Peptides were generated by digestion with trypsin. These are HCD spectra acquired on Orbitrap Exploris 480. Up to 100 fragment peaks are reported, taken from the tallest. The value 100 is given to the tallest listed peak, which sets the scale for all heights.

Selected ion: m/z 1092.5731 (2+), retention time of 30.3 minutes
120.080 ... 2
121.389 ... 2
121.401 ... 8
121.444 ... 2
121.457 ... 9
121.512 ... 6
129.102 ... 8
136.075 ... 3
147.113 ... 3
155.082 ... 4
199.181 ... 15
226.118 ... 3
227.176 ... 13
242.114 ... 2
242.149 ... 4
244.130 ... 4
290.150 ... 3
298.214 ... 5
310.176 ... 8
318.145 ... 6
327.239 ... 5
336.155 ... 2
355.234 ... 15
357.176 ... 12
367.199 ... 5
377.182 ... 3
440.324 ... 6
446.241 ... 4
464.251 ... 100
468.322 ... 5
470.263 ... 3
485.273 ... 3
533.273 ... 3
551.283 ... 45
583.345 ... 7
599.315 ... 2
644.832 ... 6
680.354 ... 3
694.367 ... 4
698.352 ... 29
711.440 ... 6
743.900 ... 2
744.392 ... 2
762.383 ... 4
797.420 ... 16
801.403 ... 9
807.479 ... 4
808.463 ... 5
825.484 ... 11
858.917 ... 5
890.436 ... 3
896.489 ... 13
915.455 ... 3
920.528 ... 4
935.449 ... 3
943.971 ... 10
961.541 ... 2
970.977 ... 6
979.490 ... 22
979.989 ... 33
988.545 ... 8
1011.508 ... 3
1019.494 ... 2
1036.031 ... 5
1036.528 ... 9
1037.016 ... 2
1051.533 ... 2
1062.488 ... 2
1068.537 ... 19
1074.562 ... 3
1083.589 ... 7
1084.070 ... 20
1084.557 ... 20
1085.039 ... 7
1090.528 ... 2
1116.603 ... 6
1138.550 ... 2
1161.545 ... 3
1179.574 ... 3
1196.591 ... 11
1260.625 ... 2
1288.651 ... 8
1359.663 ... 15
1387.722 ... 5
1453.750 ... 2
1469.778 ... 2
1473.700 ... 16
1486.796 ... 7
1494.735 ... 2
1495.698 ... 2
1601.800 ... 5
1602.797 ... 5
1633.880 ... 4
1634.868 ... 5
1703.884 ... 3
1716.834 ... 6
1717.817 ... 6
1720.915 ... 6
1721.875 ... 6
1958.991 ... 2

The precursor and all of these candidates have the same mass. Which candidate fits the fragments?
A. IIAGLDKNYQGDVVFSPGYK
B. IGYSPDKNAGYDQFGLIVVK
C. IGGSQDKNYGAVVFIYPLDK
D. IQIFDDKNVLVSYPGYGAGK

The peptide is IIAGLDKNYQGDVVFSPGYK (A). b and y ions that find a matching peak: 36 for A, 2 for B, 2 for C and 5 for D.

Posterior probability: 0.99
Ion assignments: 147.113 = y1, 310.176 = y2, 367.199 = y3, 464.251 = y4, 551.283 = y5, 698.352 = y6, 797.420 = y7, 896.489 = y8, 1011.508 = y9, 1068.537 = y10, 1196.591 = y11, 1359.663 = y12, 1473.700 = y13, 1601.800 = y14, 801.403 = y14²⁺, 1716.834 = y15, 858.917 = y15²⁺, 915.455 = y16²⁺, 943.971 = y17²⁺, 979.490 = y18²⁺, 1036.031 = y19²⁺, 227.176 = b2, 298.214 = b3, 355.234 = b4, 468.322 = b5, 583.345 = b6, 711.440 = b7, 825.484 = b8, 988.545 = b9, 1116.603 = b10, 1288.651 = b12, 644.832 = b12²⁺, 1387.722 = b13, 694.367 = b13²⁺, 1486.796 = b14, 743.900 = b14²⁺, 129.102 = y1-H2O, 446.241 = y4-H2O, 533.273 = y5-H2O, 1179.574 = y11-NH3, 935.449 = y17-NH3²⁺, 970.977 = y18-NH3²⁺, 807.479 = b8-H2O, 808.463 = b8-NH3, 1469.778 = b14-NH3, 1703.884 = b16-NH3, 199.181 = a2, 327.239 = a4, 440.324 = a5, 1084.070 = precursor-NH3²⁺, 155.082 = PG internal, 242.114 = SPG internal, 242.149 = IAG internal, 244.130 = DK internal, 318.145 = PGY internal, 357.176 = AGLD internal, 120.080 = imm. F, 136.075 = imm. Y, 979.989 = y18²⁺+i, 1036.528 = y19²⁺+i, 1602.797 = y14+i